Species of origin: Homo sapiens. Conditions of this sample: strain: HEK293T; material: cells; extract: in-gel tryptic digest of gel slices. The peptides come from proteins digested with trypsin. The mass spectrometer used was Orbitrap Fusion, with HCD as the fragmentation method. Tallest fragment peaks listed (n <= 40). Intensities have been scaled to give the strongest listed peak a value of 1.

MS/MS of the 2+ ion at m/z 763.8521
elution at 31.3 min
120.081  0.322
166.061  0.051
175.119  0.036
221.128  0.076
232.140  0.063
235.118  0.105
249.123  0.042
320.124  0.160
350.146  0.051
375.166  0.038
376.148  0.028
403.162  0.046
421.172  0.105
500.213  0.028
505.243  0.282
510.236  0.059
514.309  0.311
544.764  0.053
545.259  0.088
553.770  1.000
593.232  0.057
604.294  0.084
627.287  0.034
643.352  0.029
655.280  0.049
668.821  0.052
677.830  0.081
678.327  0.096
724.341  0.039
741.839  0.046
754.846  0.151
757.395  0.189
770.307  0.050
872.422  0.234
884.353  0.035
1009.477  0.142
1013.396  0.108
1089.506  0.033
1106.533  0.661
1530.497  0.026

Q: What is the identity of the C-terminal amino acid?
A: Arginine (R).

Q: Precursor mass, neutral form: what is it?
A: First m/z − 1.00728, then × 2: 1525.690 Da.

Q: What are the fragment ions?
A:
y10²⁺: 553.770
y10: 1106.533
immonium F: 120.081
y5: 514.309
y9²⁺: 505.243
y8: 872.422
y7: 757.395
b3: 320.124
parent-H2O²⁺: 754.846
y9: 1009.477
b9: 1013.396
b4: 421.172
PH internal: 235.118
y12²⁺+i: 678.327
y10-NH3²⁺: 545.259
y11²⁺: 604.294
y12²⁺: 677.830
FT-CO internal: 221.128
y2: 232.140
PHDNE internal: 593.232
y10-H2O²⁺: 544.764
y12-H2O²⁺: 668.821
PHD internal: 350.146
b7: 770.307
b6: 655.280
b4-H2O: 403.162
FT internal: 249.123
y1: 175.119
b8: 884.353
a6: 627.287
y10-NH3: 1089.506
y6: 643.352
b5-H2O: 500.213

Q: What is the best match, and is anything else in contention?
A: GDFTPHDNEPGKGR
Chance of being right: 0.99

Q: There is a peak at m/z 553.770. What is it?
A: At m/z 553.770 the ion is y10²⁺, which denotes the last 10 residues (PHDNEPGKGR), charge 2+.

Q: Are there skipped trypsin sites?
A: The number of missed sites is 1: after K12.

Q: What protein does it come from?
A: PAX3- and PAX7-binding protein 1 (PAXBP1, Q9Y5B6), residues 239 to 252.

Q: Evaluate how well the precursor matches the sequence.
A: The computed m/z is 763.8528; the error is therefore -0.9 ppm.